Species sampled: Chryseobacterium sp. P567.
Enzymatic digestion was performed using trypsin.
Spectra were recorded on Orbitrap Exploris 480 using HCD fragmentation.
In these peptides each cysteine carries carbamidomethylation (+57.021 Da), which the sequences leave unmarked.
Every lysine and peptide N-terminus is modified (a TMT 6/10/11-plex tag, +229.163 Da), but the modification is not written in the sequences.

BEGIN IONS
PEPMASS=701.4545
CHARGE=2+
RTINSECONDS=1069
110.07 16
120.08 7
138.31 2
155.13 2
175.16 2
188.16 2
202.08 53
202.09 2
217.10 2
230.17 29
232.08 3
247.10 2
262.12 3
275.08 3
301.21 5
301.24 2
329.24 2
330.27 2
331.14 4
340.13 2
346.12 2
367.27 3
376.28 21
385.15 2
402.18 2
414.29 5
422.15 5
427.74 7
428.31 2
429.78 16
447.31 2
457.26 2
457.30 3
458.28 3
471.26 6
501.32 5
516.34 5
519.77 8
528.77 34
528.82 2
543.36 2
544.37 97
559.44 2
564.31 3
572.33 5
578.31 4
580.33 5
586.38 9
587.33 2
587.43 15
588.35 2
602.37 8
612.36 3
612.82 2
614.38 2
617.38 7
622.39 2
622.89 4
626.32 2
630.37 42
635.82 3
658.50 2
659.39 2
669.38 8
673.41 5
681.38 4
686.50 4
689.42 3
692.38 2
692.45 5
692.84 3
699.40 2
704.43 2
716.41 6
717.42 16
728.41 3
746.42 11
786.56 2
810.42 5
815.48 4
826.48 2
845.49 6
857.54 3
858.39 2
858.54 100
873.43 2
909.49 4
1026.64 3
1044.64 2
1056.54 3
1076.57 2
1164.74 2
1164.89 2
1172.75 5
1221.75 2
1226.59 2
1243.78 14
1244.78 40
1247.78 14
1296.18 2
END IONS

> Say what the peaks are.
  230.17 whole tag
  376.28 y1
  429.78 b4^2+
  447.31 y2
  544.37 y3
  559.44 a1
  587.43 b1
  658.50 a2
  659.39 y4
  686.50 b2
  692.45 precursor-18^2+
  716.41 y5
  815.48 y6
  858.54 b4
  1026.64 b6

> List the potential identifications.
KVGDPAK
P(correct): 98%

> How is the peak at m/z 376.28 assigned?
Assignment for m/z 376.28: y1, i.e. the last residue (K), charge 1+.

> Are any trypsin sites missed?
1; cleavage was missed after K1.

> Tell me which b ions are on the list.
b1, b2, b4 and b6.